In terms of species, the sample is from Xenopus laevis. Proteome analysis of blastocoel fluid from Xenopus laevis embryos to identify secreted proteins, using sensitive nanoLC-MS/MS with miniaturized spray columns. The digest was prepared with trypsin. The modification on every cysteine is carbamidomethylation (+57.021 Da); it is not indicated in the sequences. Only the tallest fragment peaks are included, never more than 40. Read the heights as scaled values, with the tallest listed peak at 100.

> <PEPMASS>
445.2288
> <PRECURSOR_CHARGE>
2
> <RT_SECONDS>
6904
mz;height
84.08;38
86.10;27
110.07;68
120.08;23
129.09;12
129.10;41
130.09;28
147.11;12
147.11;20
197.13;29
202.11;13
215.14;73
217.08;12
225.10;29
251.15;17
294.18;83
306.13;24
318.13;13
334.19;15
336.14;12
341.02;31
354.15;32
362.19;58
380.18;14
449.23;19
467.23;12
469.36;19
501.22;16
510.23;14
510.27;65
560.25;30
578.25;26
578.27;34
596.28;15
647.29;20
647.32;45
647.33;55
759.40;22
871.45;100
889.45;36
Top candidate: ELHSEFK
Est. probability: 99%
Mass error: +10.0 ppm
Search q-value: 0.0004
Precursor neutral mass: 888.443 Da
Stretches of unproven order: E1-L2
Peak labels: 294.18 y2+ | 215.14 a2+ | 110.07 immonium H | 510.27 y4+ | 362.19 b3-H2O+ | 647.32 y5+ | 129.10 y1-H2O+ | 84.08 immonium K-NH3 | 889.45 p+ | 578.27 b5-H2O+ | 354.15 int HSE | 225.10 int HS | 130.09 y1-NH3+ | 86.10 immonium L/I | 120.08 immonium F | 147.11 y1+ | 449.23 b4-H2O+ | 251.15 int LH | 501.22 int HSEF | 596.28 b5+ | 380.18 b3+ | 217.08 int SE | 467.23 b4+ | 336.14 int HSE-H2O